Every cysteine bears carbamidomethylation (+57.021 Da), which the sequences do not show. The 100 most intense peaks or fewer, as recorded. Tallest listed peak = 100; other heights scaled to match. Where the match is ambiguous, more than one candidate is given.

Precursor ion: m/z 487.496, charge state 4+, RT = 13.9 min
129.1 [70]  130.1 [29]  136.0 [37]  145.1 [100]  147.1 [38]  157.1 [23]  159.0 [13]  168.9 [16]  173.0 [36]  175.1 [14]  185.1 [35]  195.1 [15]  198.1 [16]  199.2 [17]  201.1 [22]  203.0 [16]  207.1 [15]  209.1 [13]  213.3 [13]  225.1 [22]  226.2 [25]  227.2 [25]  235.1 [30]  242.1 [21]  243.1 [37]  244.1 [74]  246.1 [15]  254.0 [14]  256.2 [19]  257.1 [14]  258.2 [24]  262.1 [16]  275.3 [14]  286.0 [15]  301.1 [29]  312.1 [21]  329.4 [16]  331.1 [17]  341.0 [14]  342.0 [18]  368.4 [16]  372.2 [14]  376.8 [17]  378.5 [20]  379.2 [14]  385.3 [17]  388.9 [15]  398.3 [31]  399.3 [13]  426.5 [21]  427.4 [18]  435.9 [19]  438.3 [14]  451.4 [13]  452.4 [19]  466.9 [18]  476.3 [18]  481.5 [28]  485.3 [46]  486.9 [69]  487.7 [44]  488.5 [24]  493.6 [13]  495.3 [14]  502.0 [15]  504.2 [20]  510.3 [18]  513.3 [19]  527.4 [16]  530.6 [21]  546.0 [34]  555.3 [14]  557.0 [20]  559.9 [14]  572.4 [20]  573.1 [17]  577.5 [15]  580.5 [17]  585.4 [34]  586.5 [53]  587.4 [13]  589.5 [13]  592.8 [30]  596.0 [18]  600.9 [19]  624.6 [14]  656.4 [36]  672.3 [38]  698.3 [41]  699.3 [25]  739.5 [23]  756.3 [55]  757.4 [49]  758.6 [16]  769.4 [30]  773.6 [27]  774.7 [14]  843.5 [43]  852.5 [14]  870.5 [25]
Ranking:
  TASRPEDLPHSPSSPGSPK	secure
Formula: C82H131N25O30 | Monoisotopic mass: 1945.9494 Da | Matched intensity: 27% | Cleavages seen: 11 of 18 | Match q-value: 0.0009 | Precursor neutral mass: 1945.955 Da
Explained peaks:
m/z 145.1: a2
m/z 244.1: y2
m/z 129.1: y1-H2O
m/z 756.3: y8
m/z 485.3: y5
m/z 843.5: y9
m/z 147.1: y1
m/z 173.0: b2
m/z 226.2: y2-H2O
m/z 870.5: b8
m/z 242.1: b3-H2O
m/z 572.4: y6
m/z 513.3: b5
m/z 596.0: y12++
m/z 331.1: y3
m/z 555.3: y6-NH3
m/z 852.5: b8-H2O or b17++
m/z 495.3: b5-H2O

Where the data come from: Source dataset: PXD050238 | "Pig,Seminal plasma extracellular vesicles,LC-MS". The analysed material came from Sus scrofa domesticus. Proteomics of seminal plasma extracellular vesicles from boars with extremely high or low sperm motility, to find protein biomarkers related to sperm motility. Twelve boars were studied, six per motility group. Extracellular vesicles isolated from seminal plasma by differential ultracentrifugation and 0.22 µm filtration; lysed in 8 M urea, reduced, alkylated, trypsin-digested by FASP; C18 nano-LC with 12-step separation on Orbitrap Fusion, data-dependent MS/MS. Sample conditions: strain: Yorkshire; material: seminal plasma extracellular vesicles; extract: ultracentrifugation-isolated vesicles, urea lysis, FASP trypsin digest. The enzyme used for digestion was trypsin. Fragmentation: HCD; instrument: Orbitrap Fusion. Low-resolution MS/MS; allow 0.5 m/z on fragment masses.